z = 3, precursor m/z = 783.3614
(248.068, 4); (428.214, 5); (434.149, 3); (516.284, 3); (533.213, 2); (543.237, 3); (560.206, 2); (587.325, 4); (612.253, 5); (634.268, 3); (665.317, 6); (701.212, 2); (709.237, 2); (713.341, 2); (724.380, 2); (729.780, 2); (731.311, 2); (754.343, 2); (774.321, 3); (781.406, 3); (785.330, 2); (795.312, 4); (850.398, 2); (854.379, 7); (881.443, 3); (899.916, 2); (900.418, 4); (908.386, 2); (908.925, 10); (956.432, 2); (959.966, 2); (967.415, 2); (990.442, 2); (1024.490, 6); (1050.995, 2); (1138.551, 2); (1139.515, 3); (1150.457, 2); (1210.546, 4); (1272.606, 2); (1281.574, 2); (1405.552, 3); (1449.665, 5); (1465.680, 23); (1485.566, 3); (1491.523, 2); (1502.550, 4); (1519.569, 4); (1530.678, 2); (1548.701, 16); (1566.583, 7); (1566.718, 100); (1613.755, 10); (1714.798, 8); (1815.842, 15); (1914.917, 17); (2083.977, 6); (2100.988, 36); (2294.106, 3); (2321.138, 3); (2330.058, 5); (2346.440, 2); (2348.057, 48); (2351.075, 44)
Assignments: 248.068 b2, 434.149 b3, 516.284 y4, 533.213 b4, 587.325 y5, 634.268 b5, 665.317 y12(2+), 724.380 y6, 754.343 y19(3+), 781.406 y7, 899.916 y16-NH3(2+), 900.418 y16-NH3(2+) 13C, 908.386 b16-NH3(2+), 1050.995 y18(2+), 1272.606 y11, 1449.665 y13-NH3, 1613.755 y14, 1714.798 y15, 1815.842 y16, 1914.917 y17, 2083.977 y18-NH3, 2100.988 y18, 2348.057 prec
Ranking:
1) SC(+57.02)WVTTFHGEFNTGHAVQNR, very high, 99%
Modifications: carbamidomethylation on C2 | Chemical formula: C102H146N32O31S | Calculated monoisotopic mass: 2347.0552 Da | Explained intensity: 38% | Bond coverage: 12 of 19 | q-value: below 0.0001 | Order not fixed by the main ion series: F7-H8, E10-T13, V17-R20

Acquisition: The enzyme used for digestion was trypsin. The spectra were recorded on timsTOF Pro.